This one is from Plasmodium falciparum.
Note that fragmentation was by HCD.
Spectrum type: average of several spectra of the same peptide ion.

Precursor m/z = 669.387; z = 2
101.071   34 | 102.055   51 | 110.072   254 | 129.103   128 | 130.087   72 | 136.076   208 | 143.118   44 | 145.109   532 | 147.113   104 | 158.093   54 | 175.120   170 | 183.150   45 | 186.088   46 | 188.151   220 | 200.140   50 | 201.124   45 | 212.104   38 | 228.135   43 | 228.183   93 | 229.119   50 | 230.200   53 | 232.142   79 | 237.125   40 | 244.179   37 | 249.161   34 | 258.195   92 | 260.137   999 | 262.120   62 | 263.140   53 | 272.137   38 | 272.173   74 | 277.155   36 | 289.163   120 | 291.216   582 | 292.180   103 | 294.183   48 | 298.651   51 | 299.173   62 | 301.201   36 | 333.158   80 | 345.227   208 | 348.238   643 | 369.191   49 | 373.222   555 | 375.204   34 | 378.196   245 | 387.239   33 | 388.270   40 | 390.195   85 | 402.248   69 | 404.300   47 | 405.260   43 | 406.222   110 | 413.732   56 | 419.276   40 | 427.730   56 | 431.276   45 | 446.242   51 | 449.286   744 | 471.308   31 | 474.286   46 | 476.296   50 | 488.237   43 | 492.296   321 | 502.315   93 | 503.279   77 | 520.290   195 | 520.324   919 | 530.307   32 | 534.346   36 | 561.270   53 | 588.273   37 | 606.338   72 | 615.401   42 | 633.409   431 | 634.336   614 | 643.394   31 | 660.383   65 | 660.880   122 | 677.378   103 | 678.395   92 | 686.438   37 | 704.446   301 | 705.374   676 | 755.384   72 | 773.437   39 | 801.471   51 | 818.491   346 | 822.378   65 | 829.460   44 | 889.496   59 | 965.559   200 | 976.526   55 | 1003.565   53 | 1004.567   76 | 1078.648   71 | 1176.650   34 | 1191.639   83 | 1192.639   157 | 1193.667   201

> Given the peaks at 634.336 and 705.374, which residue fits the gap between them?
The distance between the peaks is 71.038, which fits the residue mass of alanine (A), 71.037.

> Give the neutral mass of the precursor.
The expression (m/z − 1.00728) × 2 evaluates to 1336.759 Da.

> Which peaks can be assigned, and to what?
- 291.22: y1
- 348.24: y2
- 449.29: y3
- 520.32: y4
- 633.41: y5
- 704.45: y6
- 818.49: y7
- 965.56: y8
- 1078.65: y9
- 260.14: b1
- 373.22: b2
- 520.29: b3
- 634.34: b4
- 705.37: b5
- 889.50: b7
- 431.28: y3-H2O
- 502.32: y4-H2O
- 615.40: y5-H2O
- 686.44: y6-H2O
- 801.47: y7-NH3
- 232.14: a1
- 345.23: a2
- 492.30: a3
- 606.34: a4
- 677.38: a5
- 660.38: precursor-H2O(2+)
- 660.88: precursor-NH3(2+)
- 158.09: internal NA-CO
- 186.09: internal NA
- 262.12: internal FN
- 299.17: internal NAI
- 333.16: internal FNA
- 375.20: internal LFN
- 446.24: internal LFNA
- 145.11: tag ion

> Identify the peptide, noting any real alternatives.
(itraq4)-DLFNAIATGK(itraq4)
Est. probability: 99%
Competing matches: -

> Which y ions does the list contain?
y1, y2, y3, y4, y5, y6, y7, y8 and y9.

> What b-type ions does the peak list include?
b1, b2, b3, b4, b5 and b7.

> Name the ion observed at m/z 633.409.
The ion at m/z 633.409 is y5, corresponding to the last 5 residues (IATGK), charge 1+.